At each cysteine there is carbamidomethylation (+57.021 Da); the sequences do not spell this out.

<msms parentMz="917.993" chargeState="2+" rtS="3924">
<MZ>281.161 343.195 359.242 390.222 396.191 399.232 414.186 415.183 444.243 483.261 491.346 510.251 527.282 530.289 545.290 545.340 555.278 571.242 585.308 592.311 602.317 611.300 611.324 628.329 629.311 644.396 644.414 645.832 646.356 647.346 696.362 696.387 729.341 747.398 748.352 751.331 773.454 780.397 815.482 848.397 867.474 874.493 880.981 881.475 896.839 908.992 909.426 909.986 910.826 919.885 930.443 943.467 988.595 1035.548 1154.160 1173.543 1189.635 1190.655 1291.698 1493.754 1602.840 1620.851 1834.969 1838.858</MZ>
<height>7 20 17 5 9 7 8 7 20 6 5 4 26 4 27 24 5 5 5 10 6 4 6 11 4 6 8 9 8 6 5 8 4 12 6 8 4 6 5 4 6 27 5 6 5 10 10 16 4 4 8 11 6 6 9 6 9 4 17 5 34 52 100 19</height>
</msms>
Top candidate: TLQTTTN(+0.98)SITEVSVLAR
Assignment confidence: good, 95%
PTMs: deamidation on N7
Share of listed intensity explained: 59%
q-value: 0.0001
Measured neutral mass: 1833.971 Da
Residues whose order the peaks leave open: N7-S8, S13-V14, L15-R17
Annotated peaks:
359.242,y3
545.340,y5
644.414,y6
773.454,y7
874.493,y8
1189.635,y11
696.362,y13^2+
1620.851,y15
867.474,y16^2+
343.195,b3
444.243,b4
545.290,b5
848.397,b8
1602.840,y15-H2O
527.282,b5-H2O
628.329,b6-H2O
629.311,b6-NH3
943.467,b9-H2O
1173.543,b11-H2O
908.992,precursor-H2O^2+
1834.969,precursor

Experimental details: Material from Flavobacterium johnsoniae was analysed. Sample conditions: medium: CYE medium. enzyme=trypsin. Instrument of acquisition: timsTOF Pro.